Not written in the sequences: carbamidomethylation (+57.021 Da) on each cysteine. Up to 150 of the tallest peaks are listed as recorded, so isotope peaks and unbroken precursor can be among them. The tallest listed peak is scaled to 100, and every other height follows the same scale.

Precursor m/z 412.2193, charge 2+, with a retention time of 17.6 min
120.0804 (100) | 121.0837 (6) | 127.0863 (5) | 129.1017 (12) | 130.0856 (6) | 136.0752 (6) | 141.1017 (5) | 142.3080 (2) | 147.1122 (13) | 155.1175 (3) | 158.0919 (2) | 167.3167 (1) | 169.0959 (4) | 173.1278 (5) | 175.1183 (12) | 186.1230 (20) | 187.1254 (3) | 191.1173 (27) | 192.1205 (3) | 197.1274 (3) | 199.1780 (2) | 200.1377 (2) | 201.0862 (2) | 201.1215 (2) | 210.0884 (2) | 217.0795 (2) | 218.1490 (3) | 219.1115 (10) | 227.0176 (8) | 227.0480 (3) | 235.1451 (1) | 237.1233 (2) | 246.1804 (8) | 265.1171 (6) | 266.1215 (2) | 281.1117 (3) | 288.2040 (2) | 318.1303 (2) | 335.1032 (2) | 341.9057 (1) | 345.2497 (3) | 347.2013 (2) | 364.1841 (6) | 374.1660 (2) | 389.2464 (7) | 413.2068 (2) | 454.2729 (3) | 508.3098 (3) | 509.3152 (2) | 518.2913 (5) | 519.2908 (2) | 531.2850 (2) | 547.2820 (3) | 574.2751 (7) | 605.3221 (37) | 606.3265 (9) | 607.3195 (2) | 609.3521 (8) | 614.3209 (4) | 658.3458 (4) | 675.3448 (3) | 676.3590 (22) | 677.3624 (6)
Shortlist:
1. FASETIR: 99%
Elemental formula: C36H58N10O12
Precursor error: +0.6 ppm
Bond coverage: 6 of 6
Order taken from the database: none
Peak labels: 175.1183 = y1 | 288.2040 = y2 | 389.2464 = y3 | 518.2913 = y4 | 605.3221 = y5 | 676.3590 = y6 | 219.1115 = b2 | 158.0919 = y1-NH3 | 658.3458 = y6-H2O | 191.1173 = a2 | 217.0795 = internal SE | 318.1303 = internal SET | 120.0804 = F immonium | 121.0837 = F immonium M+1 | 192.1205 = a2 M+1 | 519.2908 = y4 M+1 | 606.3265 = y5 M+1 | 677.3624 = y6 M+1

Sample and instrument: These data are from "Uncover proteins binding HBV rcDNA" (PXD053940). This one is from Homo sapiens. Biotinylated HBV rcDNA on streptavidin magnetic beads incubated 5 min with HepG2-NTCP-K7 extract; washed, proteins eluted in 8 M urea, digested; LC-MS/MS on Orbitrap Exploris 480. Sample details: strain: HepG2-NTCP-K7; material: cell extract; time: 5 min; extract: streptavidin bead pull-down, urea elution. Digestion was done with trypsin. Fragmentation: HCD; instrument: Orbitrap Exploris 480.